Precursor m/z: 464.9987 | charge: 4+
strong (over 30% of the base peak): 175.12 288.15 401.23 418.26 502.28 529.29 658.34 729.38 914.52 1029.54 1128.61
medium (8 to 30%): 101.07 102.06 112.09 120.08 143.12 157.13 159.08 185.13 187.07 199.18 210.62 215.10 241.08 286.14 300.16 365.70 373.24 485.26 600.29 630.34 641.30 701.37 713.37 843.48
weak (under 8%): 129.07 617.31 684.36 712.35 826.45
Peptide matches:
1. RMLQEAVDALIDNGRR [99%]
Modified residues: none | Elemental formula: C76H133N27O25S | Intensity explained: 88% | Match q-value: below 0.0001 | Organism: Bacillus subtilis | Measured neutral mass: 1855.966 Da
Annotated peaks:
m/z 101.07: imm(Q)
m/z 102.06: imm(E)
m/z 112.09: imm(R-17)
m/z 157.13: int. AL-28
m/z 159.08: int. DA-28
m/z 175.12: y1
m/z 185.13: int. AL
m/z 187.07: int. DA
m/z 215.10: int. VD
m/z 286.14: int. AVD
m/z 288.15: b2
m/z 300.16: y5-18^2+
m/z 365.70: y6^2+
m/z 373.24: a3
m/z 401.23: b3
m/z 485.26: y4-17
m/z 502.28: y4
m/z 529.29: b4
m/z 600.29: y5-17
m/z 617.31: y5
m/z 630.34: a5
m/z 641.30: b5-17
m/z 658.34: b5
m/z 701.37: a6
m/z 712.35: b6-17
m/z 713.37: y6-17
m/z 729.38: b6
m/z 826.45: y7-17
m/z 843.48: y7
m/z 914.52: y8
m/z 1029.54: y9
m/z 1128.61: y10

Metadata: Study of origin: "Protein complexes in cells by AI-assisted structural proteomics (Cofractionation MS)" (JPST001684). This sample is of Bacillus subtilis subsp. subtilis str. 168 origin. Experimental condition: strain: 168. Enzyme used for proteolysis: trypsin. The spectra were recorded on Q Exactive.